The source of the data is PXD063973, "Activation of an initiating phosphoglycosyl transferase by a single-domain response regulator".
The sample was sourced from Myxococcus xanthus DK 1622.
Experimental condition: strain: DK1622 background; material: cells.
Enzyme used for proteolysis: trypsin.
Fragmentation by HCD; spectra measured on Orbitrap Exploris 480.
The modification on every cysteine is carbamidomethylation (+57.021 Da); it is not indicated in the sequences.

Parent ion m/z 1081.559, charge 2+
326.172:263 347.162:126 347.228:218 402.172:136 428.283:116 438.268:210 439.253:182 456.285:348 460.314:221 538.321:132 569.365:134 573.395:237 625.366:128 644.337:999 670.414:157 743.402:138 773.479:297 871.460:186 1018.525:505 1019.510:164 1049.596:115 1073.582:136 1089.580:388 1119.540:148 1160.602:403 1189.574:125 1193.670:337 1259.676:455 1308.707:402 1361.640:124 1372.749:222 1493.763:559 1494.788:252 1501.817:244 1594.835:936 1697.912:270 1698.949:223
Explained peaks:
- y_3, 347.162
- y_6, 644.337
- y_7, 743.402
- y_8, 871.460
- y_9, 1018.525
- y_10, 1089.580
- y_11, 1160.602
- y_12, 1259.676
- y_13, 1372.749
- y_14, 1501.817
- y_16, 1697.912
- int PVE, 326.172
- int QVPL, 438.268
- int PVEI, 439.253
- int PVEIV, 538.321
Best candidate: YDVSPVEIVAAFQVPLSN[+0.9840]GR (prob. 0.90)
Intensity explained: 46% | Cleavages seen: 11 of 19 | From protein: Type II/IV secretion system protein (MXAN_2658, Q1D8Z6) | Protein's organism: Myxococcus xanthus | Neutral mass: 2161.103 Da | Order not shown by the fragments: Y1-S4, P5-V6, P15-S17, N18-R20